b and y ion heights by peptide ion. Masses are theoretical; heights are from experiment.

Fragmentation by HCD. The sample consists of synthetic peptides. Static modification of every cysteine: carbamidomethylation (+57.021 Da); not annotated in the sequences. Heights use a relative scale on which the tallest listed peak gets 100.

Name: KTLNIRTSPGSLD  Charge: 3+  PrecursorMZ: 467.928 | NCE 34
134.04(85) y1; 230.15(5) b2; 247.13(21) y2; 343.23(1) b3; 363.73(1) b6^2
414.26(1) b7^2; 457.77(21) b8^2; 488.24(1) y5; 506.30(2) b9^2; 534.81(41) b10^2
578.33(100) b11^2; 634.87(8) b12^2; 914.54(5) b8; 1011.59(2) b9; 1068.62(3) b10
1155.65(6) b11

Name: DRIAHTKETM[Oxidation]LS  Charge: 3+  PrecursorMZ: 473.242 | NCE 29
106.05(29) y1; 110.07(5) imm. H; 219.13(20) y2; 272.14(3) b2; 297.16(21) b5^2
347.69(4) b6^2; 385.22(3) b3; 411.73(3) b7^2; 456.26(16) b4; 476.25(5) b8^2
481.73(3) y8^2; 526.78(13) b9^2; 593.32(13) b5; 600.30(100) b10^2; 656.84(22) b11^2
694.36(4) b6; 724.35(3) y6; 825.40(4) y7

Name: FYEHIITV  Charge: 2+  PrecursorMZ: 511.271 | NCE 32
110.07(16) imm. H; 118.09(47) y1; 219.13(100) y2; 289.12(2) b4^2; 311.14(7) b2
332.22(1) y3; 345.67(5) b5^2; 402.21(2) b6^2; 440.18(3) b3; 452.73(3) b7^2
577.24(91) b4; 582.36(3) y5; 690.32(96) b5; 711.40(4) y6; 803.41(32) b6
874.47(3) y7; 904.46(8) b7

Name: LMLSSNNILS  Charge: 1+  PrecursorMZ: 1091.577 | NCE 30
245.13(75) b2; 358.22(31) b3; 445.25(19) b4; 532.28(10) b5; 646.32(18) b6
760.37(100) b7; 873.45(75) b8; 986.53(7) b9

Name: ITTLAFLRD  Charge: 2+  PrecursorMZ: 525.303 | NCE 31
215.14(40) b2; 290.15(8) y2; 316.19(6) b3; 367.71(3) y6^2; 403.23(11) y3
418.24(1) y7^2; 500.31(1) b5; 550.30(40) y4; 621.34(92) y5; 734.42(42) y6
835.47(100) y7; 936.51(35) y8

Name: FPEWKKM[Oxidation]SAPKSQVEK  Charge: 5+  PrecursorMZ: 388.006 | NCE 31
147.11(100) y1; 245.13(6) b2; 276.16(31) y2; 359.71(5) y6^2; 374.17(7) b3
375.22(39) y3; 408.23(95) y7^2; 487.27(19) y9^2; 503.28(12) y4; 521.62(30) y13^3
554.29(12) b14^3; 561.28(6) b9^2; 564.63(16) y14^3; 590.31(83) y5; 624.83(13) y11^2
688.88(12) y12^2; 718.41(33) y6; 815.46(26) y7

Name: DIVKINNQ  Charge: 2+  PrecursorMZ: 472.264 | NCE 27
147.08(19) y1; 229.12(67) b2; 261.12(10) y2; 308.67(10) y5^2; 328.19(5) b3
375.16(5) y3; 456.28(10) b4; 616.34(81) y5; 683.41(10) b6; 715.41(100) y6
797.45(14) b7